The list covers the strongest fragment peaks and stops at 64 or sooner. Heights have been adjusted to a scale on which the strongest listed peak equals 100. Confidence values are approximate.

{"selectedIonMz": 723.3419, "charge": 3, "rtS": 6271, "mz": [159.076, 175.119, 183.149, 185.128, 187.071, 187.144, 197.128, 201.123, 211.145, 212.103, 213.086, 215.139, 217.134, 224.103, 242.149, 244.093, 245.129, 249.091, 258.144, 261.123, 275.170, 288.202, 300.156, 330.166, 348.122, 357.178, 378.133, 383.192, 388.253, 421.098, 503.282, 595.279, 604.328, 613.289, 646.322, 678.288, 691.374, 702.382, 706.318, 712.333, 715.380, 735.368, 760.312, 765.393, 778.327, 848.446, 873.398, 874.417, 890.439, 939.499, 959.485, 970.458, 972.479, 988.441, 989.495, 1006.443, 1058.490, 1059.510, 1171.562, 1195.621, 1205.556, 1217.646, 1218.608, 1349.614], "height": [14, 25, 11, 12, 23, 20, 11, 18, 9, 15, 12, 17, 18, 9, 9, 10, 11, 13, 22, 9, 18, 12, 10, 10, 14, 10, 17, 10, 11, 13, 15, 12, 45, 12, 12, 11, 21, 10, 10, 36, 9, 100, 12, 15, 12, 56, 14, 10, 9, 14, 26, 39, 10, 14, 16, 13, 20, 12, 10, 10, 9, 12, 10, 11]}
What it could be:
- DAITM[Oxidation]ETLDADQIMTDIQK, 99%
PTMs: oxidation on M5
Molecular formula: C89H150N22O36S2
Theoretical neutral mass: 2167.0025 Da
Matched intensity: 44%
Cleavages seen: 10 of 18
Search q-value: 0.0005
Protein: Amine oxidase domain-containing protein (g.28406, A0A1B6GBZ3)
Observed mass: 2167.004 Da
Peak identities: 735.368 -> y6 | 848.446 -> y7 | 604.328 -> y5 | 959.485 -> y8-NH3 | 187.071 -> b2 | 258.144 -> y2-NH3 | 275.170 -> y2 | 378.133 -> int(TM[Oxidation]E) | 503.282 -> y4 | 159.076 -> a2 | 348.122 -> int(MTD) | 873.398 -> b8-H2O | 988.441 -> b9-H2O | 1006.443 -> b9 | 778.327 -> b7 | 760.312 -> b7-H2O | 388.253 -> y3 | 357.178 -> int(DQI) | 300.156 -> b3 | 330.166 -> int(TLD) | 383.192 -> b4-H2O

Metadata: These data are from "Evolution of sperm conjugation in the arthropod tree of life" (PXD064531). The sample: organism: Cuerna striata; material: spermatostyles (pooled from several males); extract: SDS-PAGE gel slice, in-gel tryptic digest; fraction: gel slice 2. The sample was digested using trypsin. The data come from Orbitrap Fusion Lumos.